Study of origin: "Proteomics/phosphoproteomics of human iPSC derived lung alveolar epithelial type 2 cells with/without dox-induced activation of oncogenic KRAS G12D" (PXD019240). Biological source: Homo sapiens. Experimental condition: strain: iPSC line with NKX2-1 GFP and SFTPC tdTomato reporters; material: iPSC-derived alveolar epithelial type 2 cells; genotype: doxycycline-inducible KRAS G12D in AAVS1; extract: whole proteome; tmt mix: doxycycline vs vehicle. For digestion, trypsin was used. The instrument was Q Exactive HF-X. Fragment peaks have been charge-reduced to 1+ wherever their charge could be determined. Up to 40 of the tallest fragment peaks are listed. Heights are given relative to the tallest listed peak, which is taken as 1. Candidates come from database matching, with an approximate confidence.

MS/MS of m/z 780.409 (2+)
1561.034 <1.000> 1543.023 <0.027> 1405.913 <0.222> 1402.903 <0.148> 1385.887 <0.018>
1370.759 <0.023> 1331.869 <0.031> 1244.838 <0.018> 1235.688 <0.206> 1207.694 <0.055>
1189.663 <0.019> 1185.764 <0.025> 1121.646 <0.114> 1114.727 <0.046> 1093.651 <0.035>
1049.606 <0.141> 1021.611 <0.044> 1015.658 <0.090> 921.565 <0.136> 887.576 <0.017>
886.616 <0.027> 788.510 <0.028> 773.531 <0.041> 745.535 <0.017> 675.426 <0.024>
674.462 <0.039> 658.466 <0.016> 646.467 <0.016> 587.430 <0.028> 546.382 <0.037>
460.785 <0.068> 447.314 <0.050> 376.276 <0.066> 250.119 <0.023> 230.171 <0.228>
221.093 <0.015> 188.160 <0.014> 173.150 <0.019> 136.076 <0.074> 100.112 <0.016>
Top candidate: [+229.1629]-K[+229.1629]AFDEANYGS [90%]
Share of listed intensity explained: 17% | Bonds covered: 3 of 9 | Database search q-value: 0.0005 | Protein: Transcription initiation factor TFIID subunit 13 (TAF13, Q15543) | Residues: 115-124 | Organism: Homo sapiens
Assigned peaks: tag ion = 230.171; b5+ = 1049.606; imm Y = 136.076; a5+ = 1021.611; b1+ = 587.430; b3-NH3+ = 788.510; b2+ = 658.466